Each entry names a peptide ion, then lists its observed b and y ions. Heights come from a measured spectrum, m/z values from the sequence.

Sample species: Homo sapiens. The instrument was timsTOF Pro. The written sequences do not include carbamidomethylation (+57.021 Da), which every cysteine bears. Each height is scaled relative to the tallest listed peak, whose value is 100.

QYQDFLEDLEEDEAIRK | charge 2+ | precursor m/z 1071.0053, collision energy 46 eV
[303.214] 100 <y2>
[487.335] 77 <y4>
[292.129] 70 <b2>
[989.490] 70 <y8>
[1039.437] 66 <b8>
[420.188] 61 <b3>
[731.405] 60 <y6>
[795.367] 59 <b6>
[1346.643] 57 <y11>
[682.283] 52 <b5>
[1102.574] 33 <y9>
[1459.728] 33 <y12>
[1217.601] 30 <y10>
[535.215] 29 <b4>
[924.410] 29 <b7>
[860.447] 27 <y7>
[616.378] 25 <y5>
[416.298] 12 <y3>
[1152.521] 12 <b9>

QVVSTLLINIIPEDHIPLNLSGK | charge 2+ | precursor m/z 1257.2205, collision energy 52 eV
[404.250] 100 <y4>
[327.203] 90 <b3>
[291.166] 87 <y3>
[631.377] 86 <y6>
[1659.906] 83 <y15>
[741.451] 81 <b7>
[1194.746] 81 <b11>
[728.430] 74 <y7>
[854.535] 66 <b8>
[1319.695] 53 <y12>
[515.282] 52 <b5>
[628.366] 51 <b6>
[968.578] 31 <b9>
[1432.779] 31 <y13>
[841.514] 29 <y8>
[1081.662] 29 <b10>
[978.573] 26 <y9>
[518.293] 13 <y5>

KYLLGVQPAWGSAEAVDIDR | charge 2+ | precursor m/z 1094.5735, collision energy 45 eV
[1386.665] 100 <y13>
[617.325] 97 <y5>
[575.355] 96 <b5>
[405.250] 88 <b3>
[802.482] 87 <b7>
[674.424] 68 <b6>
[290.146] 66 <y2>
[518.334] 62 <b4>
[975.474] 54 <y9>
[403.230] 54 <y3>
[1514.723] 40 <y14>
[899.535] 39 <b8>
[518.257] 38 <y4>
[970.572] 33 <b9>
[1218.575] 20 <y11>
[1670.813] 18 <y16>
[1032.496] 13 <y10>
[817.405] 11 <y7>

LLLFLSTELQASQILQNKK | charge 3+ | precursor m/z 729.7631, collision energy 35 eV
[794.439] 100 <y14^2+>
[924.515] 91 <y16^2+>
[750.923] 67 <y13^2+>
[630.393] 58 <y5>
[1270.748] 57 <y11>
[227.175] 55 <b2>
[579.336] 51 <y10^2+>
[981.057] 49 <y17^2+>
[517.309] 48 <y4>
[515.306] 45 <y9^2+>
[340.259] 44 <b3>
[389.251] 44 <y3>
[487.328] 33 <b4>
[958.568] 32 <y8>
[436.272] 31 <y7^2+>
[700.399] 30 <y12^2+>
[917.534] 30 <b8>
[275.208] 29 <y2>
[1157.664] 28 <y10>
[687.444] 27 <b6>
[1030.618] 26 <b9>
[1037.599] 26 <y18^2+>
[600.412] 25 <b5>
[850.981] 24 <y15^2+>
[1587.870] 23 <y14>
[1158.677] 16 <b10>
[1029.605] 15 <y9>
[871.536] 15 <y7>
[743.477] 11 <y6>
[635.878] 10 <y11^2+>

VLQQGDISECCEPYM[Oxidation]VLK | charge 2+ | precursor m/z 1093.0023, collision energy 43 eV
[359.265] 100 <y3>
[970.484] 85 <b9>
[469.277] 76 <b4>
[895.459] 70 <y7>
[841.441] 64 <b8>
[1215.521] 64 <y9>
[669.364] 60 <y5>
[506.301] 48 <y4>
[641.325] 48 <b6>
[1055.490] 48 <y8>
[1290.545] 46 <b11>
[754.409] 43 <b7>
[213.160] 42 <b2>
[1419.588] 41 <b12>
[341.218] 39 <b3>
[766.417] 39 <y6>
[1431.595] 36 <y11>
[1130.515] 12 <b10>
[1344.563] 12 <y10>

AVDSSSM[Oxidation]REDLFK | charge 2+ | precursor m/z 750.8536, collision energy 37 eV
[286.140] 100 <b3>
[1330.594] 76 <y11>
[294.181] 74 <y2>
[1215.567] 65 <y10>
[807.436] 45 <y6>
[694.271] 44 <b7>
[460.204] 43 <b5>
[373.172] 42 <b4>
[1094.442] 40 <b10>
[1207.526] 37 <b11>
[407.265] 36 <y3>
[1354.594] 29 <b12>
[522.292] 23 <y4>

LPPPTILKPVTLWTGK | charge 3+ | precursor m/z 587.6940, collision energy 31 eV
[506.297] 100 <b5>
[775.969] 80 <y14^2+>
[451.261] 59 <y8^2+>
[901.514] 47 <y8>
[305.182] 38 <y3>
[302.676] 37 <y5^2+>
[1255.777] 35 <y11>
[727.443] 34 <y13^2+>
[705.393] 33 <y6>
[824.495] 33 <y15^2+>
[732.465] 30 <b7>
[619.381] 29 <b6>
[678.916] 29 <y12^2+>
[804.461] 29 <y7>
[479.310] 28 <b9^2+>
[211.144] 27 <b2>
[860.560] 25 <b8>
[1029.609] 25 <y9>
[604.345] 24 <y5>
[491.261] 23 <y4>
[308.197] 22 <b3>
[1142.693] 21 <y10>
[628.392] 17 <y11^2+>
[728.950] 13 <b13^2+>
[515.308] 13 <y9^2+>
[571.850] 5 <y10^2+>